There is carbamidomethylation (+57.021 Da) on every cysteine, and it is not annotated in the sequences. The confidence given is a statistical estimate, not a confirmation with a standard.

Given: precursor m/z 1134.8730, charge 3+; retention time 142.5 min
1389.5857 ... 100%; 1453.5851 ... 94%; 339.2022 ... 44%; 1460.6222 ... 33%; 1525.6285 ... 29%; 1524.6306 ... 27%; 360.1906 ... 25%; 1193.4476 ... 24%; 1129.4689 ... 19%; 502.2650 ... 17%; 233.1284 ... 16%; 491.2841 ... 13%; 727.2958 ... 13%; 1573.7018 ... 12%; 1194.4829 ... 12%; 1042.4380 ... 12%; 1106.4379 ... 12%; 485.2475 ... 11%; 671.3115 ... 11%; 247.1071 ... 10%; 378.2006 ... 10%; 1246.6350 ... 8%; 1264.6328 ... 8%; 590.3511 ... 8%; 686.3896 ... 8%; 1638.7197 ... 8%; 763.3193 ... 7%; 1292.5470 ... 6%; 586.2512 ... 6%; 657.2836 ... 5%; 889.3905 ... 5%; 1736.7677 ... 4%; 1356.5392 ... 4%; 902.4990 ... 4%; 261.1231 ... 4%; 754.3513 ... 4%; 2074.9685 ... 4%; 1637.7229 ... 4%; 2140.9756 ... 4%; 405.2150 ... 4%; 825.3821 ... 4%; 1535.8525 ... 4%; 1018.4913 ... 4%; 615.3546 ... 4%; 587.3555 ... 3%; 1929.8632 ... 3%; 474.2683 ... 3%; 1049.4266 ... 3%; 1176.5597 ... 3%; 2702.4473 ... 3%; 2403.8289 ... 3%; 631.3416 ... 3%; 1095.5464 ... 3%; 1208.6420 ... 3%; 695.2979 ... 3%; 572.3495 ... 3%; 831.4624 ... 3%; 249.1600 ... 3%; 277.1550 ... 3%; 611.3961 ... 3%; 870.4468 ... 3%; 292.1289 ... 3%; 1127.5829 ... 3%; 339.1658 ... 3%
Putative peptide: YTIIVSATASDAAPLQYLAPYSGCAM[+15.9949]GEYFR - 0.90
Monoisotopic mass: 3401.5948 Da; Mass error: +0.7 ppm; Explained intensity: 86%; Backbone bonds with an ion: 14 of 30; Residues the ladder does not order: Y1-I3, S6-A13, P14-Y17, A25-M26, G27-E28, Y29-R31
Labelled peaks: 485.2475 = y3 | 671.3115 = y5 | 889.3905 = y7 | 1049.4266 = y8 | 1106.4379 = y9 | 1193.4476 = y10 | 1356.5392 = y11 | 1453.5851 = y12 | 727.2958 = y12++ | 1524.6306 = y13 | 1637.7229 = y14 | 378.2006 = b3 | 491.2841 = b4 | 590.3511 = b5 | 1264.6328 = b13 | 754.3513 = y6-CH4SO | 825.3821 = y7-CH4SO | 1042.4380 = y9-CH4SO | 1129.4689 = y10-CH4SO | 1389.5857 = y12-CH4SO | 695.2979 = y12-CH4SO++ | 1460.6222 = y13-CH4SO | 1573.7018 = y14-CH4SO | 1736.7677 = y15-CH4SO | 2074.9685 = y18-CH4SO | 247.1071 = b2-H2O | 360.1906 = b3-H2O | 572.3495 = b5-H2O | 831.4624 = b8-H2O | 902.4990 = b9-H2O | 1246.6350 = b13-H2O | 233.1284 = internal-PY-CO | 249.1600 = internal-YL-CO | 261.1231 = internal-PY | 277.1550 = internal-YL | 292.1289 = internal-QY | 339.2022 = internal-PLQ | 405.2150 = internal-LQY | 502.2650 = internal-PLQY | 686.3896 = internal-PLQYLA | 1525.6285 = y13 isotope

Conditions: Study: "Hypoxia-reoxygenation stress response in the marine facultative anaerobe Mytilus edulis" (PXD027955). Organism: Mytilus edulis. The sample: material: digestive gland mitochondria; extract: phosphoprotein enrichment; treatment: normoxic control. Enzyme used for proteolysis: trypsin. For these measurements the instrument was Q Exactive.